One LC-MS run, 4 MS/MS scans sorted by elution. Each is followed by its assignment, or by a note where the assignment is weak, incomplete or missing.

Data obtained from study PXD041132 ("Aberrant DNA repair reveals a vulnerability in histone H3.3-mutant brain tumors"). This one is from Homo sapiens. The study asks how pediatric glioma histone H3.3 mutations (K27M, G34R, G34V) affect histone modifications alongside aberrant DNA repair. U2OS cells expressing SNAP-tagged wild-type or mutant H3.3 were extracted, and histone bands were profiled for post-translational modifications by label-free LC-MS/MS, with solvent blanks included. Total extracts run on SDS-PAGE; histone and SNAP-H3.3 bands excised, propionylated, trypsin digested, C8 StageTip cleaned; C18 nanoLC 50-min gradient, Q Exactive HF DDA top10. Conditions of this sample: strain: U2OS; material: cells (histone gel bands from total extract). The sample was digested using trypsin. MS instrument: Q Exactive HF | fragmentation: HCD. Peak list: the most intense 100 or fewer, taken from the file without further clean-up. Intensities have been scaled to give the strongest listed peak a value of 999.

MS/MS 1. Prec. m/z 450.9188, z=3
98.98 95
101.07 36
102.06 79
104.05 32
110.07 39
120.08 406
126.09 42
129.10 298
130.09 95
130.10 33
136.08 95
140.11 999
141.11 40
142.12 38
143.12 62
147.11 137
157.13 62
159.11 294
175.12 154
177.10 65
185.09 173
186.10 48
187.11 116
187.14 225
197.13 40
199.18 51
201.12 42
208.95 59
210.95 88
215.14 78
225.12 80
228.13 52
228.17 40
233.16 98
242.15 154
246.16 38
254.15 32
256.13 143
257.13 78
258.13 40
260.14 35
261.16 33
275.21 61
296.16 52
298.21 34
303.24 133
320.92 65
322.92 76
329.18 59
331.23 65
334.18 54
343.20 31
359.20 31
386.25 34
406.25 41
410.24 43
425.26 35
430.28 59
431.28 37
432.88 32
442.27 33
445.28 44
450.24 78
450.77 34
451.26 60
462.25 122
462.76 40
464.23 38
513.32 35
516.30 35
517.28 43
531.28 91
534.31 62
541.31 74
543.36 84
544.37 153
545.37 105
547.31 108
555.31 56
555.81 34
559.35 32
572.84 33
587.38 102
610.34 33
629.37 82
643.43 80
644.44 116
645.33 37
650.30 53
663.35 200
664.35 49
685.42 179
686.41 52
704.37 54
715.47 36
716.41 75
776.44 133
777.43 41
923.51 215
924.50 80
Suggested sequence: GK[+56.0262]SVFLEQMKK (prob. 0.90)
Mass error: -2.3 ppm; Protein match: eIF5-mimic protein 2 (BZW1, Q7L1Q6); Observed mass: 1349.735 Da
Fragment matches: {"120.08": "immonium F", "129.10": "y1-H2O", "923.51": "y7", "663.35": "y5", "242.15": "b2", "147.11": "y1", "776.44": "y6", "462.25": "y7²⁺", "130.09": "y1-NH3", "924.50": "y7 M+1", "225.12": "b2-NH3", "102.06": "immonium E", "534.31": "y4", "275.21": "y2", "329.18": "b3", "555.31": "y9²⁺", "334.18": "internal SVF", "664.35": "y5 M+1", "517.28": "y4-NH3", "410.24": "b4-H2O", "406.25": "y3", "462.76": "y7²⁺ M+1", "645.33": "y5-H2O", "101.07": "immonium Q", "516.30": "y4-H2O", "555.81": "y9²⁺ M+1", "104.05": "immonium M"}

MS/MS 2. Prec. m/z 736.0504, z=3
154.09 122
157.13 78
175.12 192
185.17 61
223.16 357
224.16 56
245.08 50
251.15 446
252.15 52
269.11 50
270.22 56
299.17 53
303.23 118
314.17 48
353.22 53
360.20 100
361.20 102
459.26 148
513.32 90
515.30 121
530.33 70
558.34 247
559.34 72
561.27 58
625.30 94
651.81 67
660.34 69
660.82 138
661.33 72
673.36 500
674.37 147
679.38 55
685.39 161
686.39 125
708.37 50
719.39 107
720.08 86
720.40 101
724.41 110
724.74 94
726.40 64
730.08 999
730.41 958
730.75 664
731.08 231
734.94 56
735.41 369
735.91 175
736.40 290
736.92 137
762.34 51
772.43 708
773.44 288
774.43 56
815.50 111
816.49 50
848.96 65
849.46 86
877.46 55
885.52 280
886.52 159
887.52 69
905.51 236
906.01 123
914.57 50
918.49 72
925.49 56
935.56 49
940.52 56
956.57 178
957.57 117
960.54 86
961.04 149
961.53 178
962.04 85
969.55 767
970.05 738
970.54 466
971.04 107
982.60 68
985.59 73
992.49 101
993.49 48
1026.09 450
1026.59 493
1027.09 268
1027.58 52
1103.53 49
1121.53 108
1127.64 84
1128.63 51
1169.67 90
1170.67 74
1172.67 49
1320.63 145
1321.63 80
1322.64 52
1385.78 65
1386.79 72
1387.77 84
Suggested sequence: K[+56.0262]AMKGFGTDEQAIVDVVANR with an M+1 precursor (prob. 0.50) / KAMK[+56.0262]GFGTDEQAIVDVVANR with an M+1 precursor (prob. 0.25) / another sequence or form (prob. 0.25)
The doubt is over which residue is modified.
Observed mass: 2205.129 Da (M+1 peak)
Fragment matches, taking the likeliest candidate: {"772.43": "y7", "673.36": "y6", "773.44": "y7 M+1", "885.52": "y8", "558.34": "y5", "175.12": "y1", "956.57": "y9", "886.52": "y8 M+1", "459.26": "y4", "674.37": "y6 M+1", "1320.63": "b12", "660.82": "b12²⁺", "515.30": "b4", "957.57": "y9 M+1", "1121.53": "b10", "719.39": "b6", "720.40": "b6 M+1", "992.49": "b9", "360.20": "y3", "625.30": "b11²⁺", "849.46": "a8", "1321.63": "b12 M+1", "157.13": "a1", "559.34": "y5 M+1", "887.52": "y8 M+2", "651.81": "b12-H2O²⁺", "561.27": "b10²⁺", "877.46": "b8", "1322.64": "b12 M+2", "1103.53": "b10-H2O", "314.17": "internal VDV", "993.49": "b9 M+1"}

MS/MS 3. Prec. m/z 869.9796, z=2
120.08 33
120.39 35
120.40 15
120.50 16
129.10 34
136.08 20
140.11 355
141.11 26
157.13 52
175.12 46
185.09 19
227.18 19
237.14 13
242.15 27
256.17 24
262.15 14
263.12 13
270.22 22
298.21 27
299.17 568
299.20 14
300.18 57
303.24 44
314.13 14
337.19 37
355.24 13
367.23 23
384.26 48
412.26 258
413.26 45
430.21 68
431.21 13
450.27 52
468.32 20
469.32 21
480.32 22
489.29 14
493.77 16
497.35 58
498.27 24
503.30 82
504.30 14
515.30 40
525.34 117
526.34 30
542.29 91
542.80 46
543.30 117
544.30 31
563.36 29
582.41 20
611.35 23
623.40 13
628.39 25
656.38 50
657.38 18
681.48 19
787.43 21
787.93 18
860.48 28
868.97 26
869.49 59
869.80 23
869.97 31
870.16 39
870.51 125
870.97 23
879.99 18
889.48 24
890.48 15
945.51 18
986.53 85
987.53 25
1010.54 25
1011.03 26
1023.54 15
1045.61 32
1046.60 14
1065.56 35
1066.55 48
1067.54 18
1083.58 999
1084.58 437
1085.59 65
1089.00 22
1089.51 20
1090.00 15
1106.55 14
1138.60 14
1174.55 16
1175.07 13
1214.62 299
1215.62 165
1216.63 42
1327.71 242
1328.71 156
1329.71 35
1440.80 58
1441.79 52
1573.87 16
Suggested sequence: GGK[+56.0262]IIMPPSALDQLSR (prob. 0.90)
Mass error: -0.1 ppm; Protein match: Ubiquitin recognition factor in ER-associated degradation protein 1 (UFD1, Q92890); Observed mass: 1737.945 Da
Fragment matches: {"1083.58": "y10", "299.17": "b3", "1084.58": "y10 M+1", "1214.62": "y11", "412.26": "b4", "1327.71": "y12", "1215.62": "y11 M+1", "1328.71": "y12 M+1", "525.34": "b5", "542.29": "y10²⁺", "986.53": "y9", "503.30": "y4", "1085.59": "y10 M+2", "1440.80": "y13", "497.35": "a5", "300.18": "b3 M+1", "1441.79": "y13 M+1", "656.38": "b6", "384.26": "a4", "1066.55": "y10-NH3", "175.12": "y1", "542.80": "y10²⁺ M+1", "413.26": "b4 M+1", "1216.63": "y11 M+2", "1065.56": "y10-H2O", "1329.71": "y12 M+2", "526.34": "b5 M+1", "242.15": "internal GK[+56.0262]", "298.21": "internal K[+56.0262]I", "987.53": "y9 M+1", "628.39": "a6", "889.48": "y8", "270.22": "internal K[+56.0262]I-CO", "468.32": "internal GK[+56.0262]II", "185.09": "internal PS", "227.18": "internal II", "657.38": "b6 M+1", "493.77": "y9²⁺", "890.48": "y8 M+1", "262.15": "y2", "504.30": "y4 M+1", "355.24": "internal GK[+56.0262]I"}

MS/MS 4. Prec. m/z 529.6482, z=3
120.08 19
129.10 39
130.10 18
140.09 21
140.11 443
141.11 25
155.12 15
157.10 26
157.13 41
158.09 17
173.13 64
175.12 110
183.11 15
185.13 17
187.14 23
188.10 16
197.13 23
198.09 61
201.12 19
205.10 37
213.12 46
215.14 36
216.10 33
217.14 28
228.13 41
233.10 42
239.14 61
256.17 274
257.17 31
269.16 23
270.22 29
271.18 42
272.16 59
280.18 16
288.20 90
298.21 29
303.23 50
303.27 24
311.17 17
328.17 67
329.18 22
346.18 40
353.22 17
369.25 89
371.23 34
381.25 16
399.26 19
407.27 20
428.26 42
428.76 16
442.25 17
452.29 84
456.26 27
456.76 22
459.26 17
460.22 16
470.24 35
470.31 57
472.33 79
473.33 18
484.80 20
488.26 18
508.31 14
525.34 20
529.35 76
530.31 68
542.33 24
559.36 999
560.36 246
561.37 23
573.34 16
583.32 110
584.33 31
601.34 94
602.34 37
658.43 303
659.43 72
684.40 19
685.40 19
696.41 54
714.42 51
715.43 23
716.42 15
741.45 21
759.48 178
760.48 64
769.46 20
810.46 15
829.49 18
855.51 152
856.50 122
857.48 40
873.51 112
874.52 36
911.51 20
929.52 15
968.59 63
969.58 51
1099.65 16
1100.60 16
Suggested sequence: AK[+56.0262]LTMLNTVSK[+56.0262]IR (prob. 0.90)
Mass error: +0.1 ppm; Protein match: Endophilin-A2 (SH3GL1, Q99961); Observed mass: 1585.923 Da
Fragment matches: {"559.36": "y4", "658.43": "y5", "256.17": "b2", "560.36": "y4 M+1", "759.48": "y6", "855.51": "y7-H2O", "856.50": "y7-H2O M+1", "873.51": "y7", "175.12": "y1", "583.32": "b5-H2O", "601.34": "b5", "288.20": "y2", "369.25": "b3", "452.29": "b4-H2O", "472.33": "y3", "659.43": "y5 M+1", "328.17": "internal LTM-H2O", "760.48": "y6 M+1", "173.13": "internal TV-CO", "968.59": "y8-H2O", "198.09": "internal NT-H2O", "239.14": "b2-NH3", "272.16": "internal SK[+56.0262]", "470.31": "b4", "696.41": "b6-H2O", "714.42": "b6", "969.58": "y8-H2O M+1", "271.18": "y2-NH3", "233.10": "internal TM", "428.26": "y7-H2O²⁺", "228.13": "internal LN", "346.18": "internal LTM", "602.34": "b5 M+1", "205.10": "internal TM-CO", "874.52": "y7 M+1", "215.14": "internal LT", "371.23": "y6-H2O²⁺", "216.10": "internal NT", "584.33": "b5-H2O M+1", "257.17": "b2 M+1", "298.21": "internal K[+56.0262]L", "270.22": "internal K[+56.0262]L-CO", "456.26": "b8-H2O²⁺", "542.33": "y4-NH3", "197.13": "internal LT-H2O", "715.43": "b6 M+1", "561.37": "y4 M+2", "187.14": "internal LT-CO", "456.76": "b8-H2O²⁺ M+1", "741.45": "y6-H2O", "484.80": "y8-H2O²⁺", "911.51": "b8-H2O", "201.12": "internal TV", "399.26": "internal K[+56.0262]LT", "473.33": "y3 M+1", "158.09": "y1-NH3", "459.26": "internal LTML", "185.13": "b3²⁺", "1100.60": "y9-NH3", "280.18": "y4²⁺", "428.76": "y7-H2O²⁺ M+1", "573.34": "a5", "1099.65": "y9-H2O", "188.10": "internal NT-CO", "929.52": "b8", "810.46": "b7-H2O", "183.11": "internal TV-H2O"}